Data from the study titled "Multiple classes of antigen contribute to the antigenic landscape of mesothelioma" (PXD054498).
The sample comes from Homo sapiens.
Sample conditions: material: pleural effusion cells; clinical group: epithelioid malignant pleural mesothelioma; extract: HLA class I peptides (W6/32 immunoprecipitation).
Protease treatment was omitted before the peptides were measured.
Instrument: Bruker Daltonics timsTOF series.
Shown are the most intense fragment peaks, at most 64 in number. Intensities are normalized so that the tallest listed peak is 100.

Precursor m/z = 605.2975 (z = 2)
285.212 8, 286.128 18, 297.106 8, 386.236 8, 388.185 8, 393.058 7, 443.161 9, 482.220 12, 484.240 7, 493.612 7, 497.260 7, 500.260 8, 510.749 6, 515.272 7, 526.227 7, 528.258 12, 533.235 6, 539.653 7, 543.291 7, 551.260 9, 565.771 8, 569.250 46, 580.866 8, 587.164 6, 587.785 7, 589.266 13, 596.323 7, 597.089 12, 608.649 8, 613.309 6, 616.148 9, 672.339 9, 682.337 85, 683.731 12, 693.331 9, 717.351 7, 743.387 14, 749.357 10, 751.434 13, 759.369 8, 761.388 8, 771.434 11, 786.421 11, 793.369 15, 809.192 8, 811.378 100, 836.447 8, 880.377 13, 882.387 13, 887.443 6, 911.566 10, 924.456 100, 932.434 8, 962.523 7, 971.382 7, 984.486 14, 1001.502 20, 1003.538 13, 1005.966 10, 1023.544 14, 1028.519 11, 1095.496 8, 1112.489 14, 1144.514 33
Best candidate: GEVLEISGKDY (confidence 0.99)
Formula: C53H84N12O20 | Calculated monoisotopic mass: 1208.5925 Da | Explained intensity: 44% | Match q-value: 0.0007 | Precursor neutral mass: 1208.580 Da
Annotation: {"y2": 297.106, "internal ISGK": 386.236, "internal SGKD": 388.185, "y4": 482.220, "a5": 500.260, "b5": 528.258, "y5": 569.250, "y6": 682.337, "y7-H2O": 793.369, "y7": 811.378, "y8": 924.456, "b10": 1028.519}